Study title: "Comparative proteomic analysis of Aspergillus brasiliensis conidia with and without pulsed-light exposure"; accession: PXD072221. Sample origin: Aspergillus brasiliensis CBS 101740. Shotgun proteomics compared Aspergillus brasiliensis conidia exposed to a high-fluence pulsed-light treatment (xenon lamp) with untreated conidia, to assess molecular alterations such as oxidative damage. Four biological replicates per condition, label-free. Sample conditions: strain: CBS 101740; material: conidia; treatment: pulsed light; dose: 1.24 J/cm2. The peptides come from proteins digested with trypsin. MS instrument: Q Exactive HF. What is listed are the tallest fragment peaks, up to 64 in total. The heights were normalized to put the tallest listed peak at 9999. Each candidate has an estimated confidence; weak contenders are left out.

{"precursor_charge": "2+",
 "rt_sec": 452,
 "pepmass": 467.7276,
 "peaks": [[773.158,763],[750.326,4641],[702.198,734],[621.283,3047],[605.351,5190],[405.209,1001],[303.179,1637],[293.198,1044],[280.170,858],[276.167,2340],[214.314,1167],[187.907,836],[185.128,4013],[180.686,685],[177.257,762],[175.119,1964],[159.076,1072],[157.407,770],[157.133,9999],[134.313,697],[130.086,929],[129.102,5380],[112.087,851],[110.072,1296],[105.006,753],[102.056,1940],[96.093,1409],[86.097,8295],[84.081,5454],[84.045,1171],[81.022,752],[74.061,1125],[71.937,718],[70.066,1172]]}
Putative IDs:
  ALETDETR - almost certain
Theoretical neutral mass: 933.4403 Da | Mass error: +0.3 ppm | Share of listed intensity explained: 54% | Backbone bonds with an ion: 5 of 7 | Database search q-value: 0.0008 | Protein match: FAD/NAD(P)-binding domain-containing protein (ASPBRDRAFT_56657, A0A1L9UDZ1) | Position in protein: 412-419 | Measured neutral mass: 933.441 Da | Order taken from the database: A1-L2, T4-D5
Identified fragments: 175.119 (y1), 276.167 (y2), 405.209 (y3), 621.283 (y5), 750.326 (y6), 185.128 (b2), 157.133 (a2), 74.061 (imm. T), 84.045 (imm. E-H2O), 86.097 (imm. L/I), 102.056 (imm. E), 112.087 (imm. R-NH3)